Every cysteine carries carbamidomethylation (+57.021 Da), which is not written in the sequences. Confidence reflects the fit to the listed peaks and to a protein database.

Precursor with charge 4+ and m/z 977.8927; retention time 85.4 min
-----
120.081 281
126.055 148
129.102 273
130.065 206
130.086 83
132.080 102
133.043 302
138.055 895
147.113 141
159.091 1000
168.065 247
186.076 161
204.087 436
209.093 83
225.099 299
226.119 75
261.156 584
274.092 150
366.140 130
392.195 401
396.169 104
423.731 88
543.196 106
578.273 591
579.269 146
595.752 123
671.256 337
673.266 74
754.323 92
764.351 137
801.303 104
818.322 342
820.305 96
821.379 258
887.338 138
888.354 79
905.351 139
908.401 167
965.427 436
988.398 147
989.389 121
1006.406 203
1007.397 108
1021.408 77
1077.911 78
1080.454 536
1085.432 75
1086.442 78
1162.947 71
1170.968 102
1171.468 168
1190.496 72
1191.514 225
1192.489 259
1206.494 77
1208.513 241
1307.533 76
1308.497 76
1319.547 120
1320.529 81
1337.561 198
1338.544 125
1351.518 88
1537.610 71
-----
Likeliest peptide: SHNGM(+15.99)QFSTWDNDNDKFEGNCAEQDGSGWWMNK, 99%
Elemental formula: C164H226N48O59S3; Precursor mass error: +2.4 ppm; Explained intensity: 68%; Protein: Fibrinogen gamma chain (FGG, P02679); Position in protein: 332-364; Taxon: Homo sapiens; Precursor neutral mass: 3907.542 Da; Cleavage: one end was not made by the enzyme; Residues the ladder does not order: S1-H2, N3-G4, N12-E18, G19-N20, C21-A22
Assigned peaks:
  147.11 y1
  261.16 y2
  392.20 y3
  578.27 y4
  764.35 y5
  821.38 y6
  908.40 y7
  965.43 y8
  1080.45 y9
  1208.51 y10
  1337.56 y11
  225.10 b2
  396.17 b4
  543.20 b5
  671.26 b6
  818.32 b7
  905.35 b8
  1006.41 b9
  1192.49 b10
  1307.53 b11
  1085.43 b18++
  1170.97 b20++
  129.10 y1-H2O
  130.09 y1-NH3
  1190.50 y10-H2O
  595.75 y10-H2O++
  1319.55 y11-H2O
  1320.53 y11-NH3
  1537.61 y26-NH3++
  754.32 b7-CH4SO
  801.30 b7-NH3
  887.34 b8-H2O
  988.40 b9-H2O
  989.39 b9-NH3
  120.08 imm(F)
  133.04 imm(C(cam))
  159.09 imm(W)
  1171.47 b20++ isotope

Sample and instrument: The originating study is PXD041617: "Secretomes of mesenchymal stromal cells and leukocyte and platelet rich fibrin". The sample was obtained from Homo sapiens. Recorded for this sample: material: L-PRF conditioned medium; extract: conditioned medium, 3 kDa ultrafiltration. The sample was digested using trypsin. The peptide ions were fragmented by HCD; the mass spectrometer was LTQ Orbitrap Elite.